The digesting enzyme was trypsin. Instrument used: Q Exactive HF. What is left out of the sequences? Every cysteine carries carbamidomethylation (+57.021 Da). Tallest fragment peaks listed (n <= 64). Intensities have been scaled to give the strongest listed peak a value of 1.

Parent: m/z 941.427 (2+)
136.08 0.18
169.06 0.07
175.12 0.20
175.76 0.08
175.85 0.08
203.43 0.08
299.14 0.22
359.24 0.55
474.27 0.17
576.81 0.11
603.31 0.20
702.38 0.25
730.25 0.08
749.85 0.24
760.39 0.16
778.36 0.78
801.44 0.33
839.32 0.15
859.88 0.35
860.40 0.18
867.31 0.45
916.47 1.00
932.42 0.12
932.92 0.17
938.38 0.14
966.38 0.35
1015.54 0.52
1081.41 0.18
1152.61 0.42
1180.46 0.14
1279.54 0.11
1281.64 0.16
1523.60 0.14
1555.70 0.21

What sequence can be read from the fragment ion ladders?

Neutral precursor mass: 1880.839 Da, from m/z 941.427 at charge 2+.

Reading the y ions from the C-terminus, with water plus a proton (19.018) as the start:
y1 175.12: +156.10 = R
y3 359.24: +184.12 = a gap that could be A + L/I
y4 474.27: +115.03 = D
y5 603.31: +129.04 = E
y6 702.38: +99.07 = V
y7 801.44: +99.06 = V
y8 916.47: +115.03 = D
y9 1015.54: +99.07 = V
y10 1152.61: +137.07 = H
y11 1281.64: +129.03 = E
y(n) 1555.70: +274.06 = a gap that could be C(+57.02) + N
MH+ exceeds the last y ion by 326.15, corresponding to an unresolved gap

b ladder, starting at 1.007 for a proton, read from the N-terminus:
b(n) 730.25: +729.24 = an unresolved gap
b(n) 867.31: +137.06 = H
b(n) 966.38: +99.07 = V
b(n) 1081.41: +115.03 = D
b(n) 1180.46: +99.05 = V
b(n) 1279.54: +99.08 = V
b(n) 1523.60: +244.06 = a gap that could be D + E
From the last b ion up to MH+ less water: 340.24 = an unresolved gap

Reading, N- to C-terminus: [326.15][274.06]EHVDVVED[184.12]R (unresolved stretches are given as masses).

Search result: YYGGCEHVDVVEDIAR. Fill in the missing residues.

Gap 326.15 -> YY (326.127)
Gap 274.06 -> GGC[+57.0215] (274.074)
Gap 184.12 -> IA (184.121)
Its calculated mass is 1880.836 Da, and the precursor gives 1880.839.

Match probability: 0.99
Peak labels: 136.08: imm. Y | 175.12: y1+ | 299.14: a2+ | 359.24: y3+ | 474.27: y4+ | 576.81: y10++ | 603.31: y5+ | 702.38: y6+ | 730.25: b6+ | 749.85: y13++ | 778.36: y14++ | 801.44: y7+ | 839.32: a7+ | 859.88: y15++ | 867.31: b7+ | 916.47: y8+ | 932.42: precursor-H2O++ | 932.92: precursor-NH3++ | 938.38: a8+ | 966.38: b8+ | 1015.54: y9+ | 1081.41: b9+ | 1152.61: y10+ | 1180.46: b10+ | 1279.54: b11+ | 1281.64: y11+ | 1523.60: b13+ | 1555.70: y14+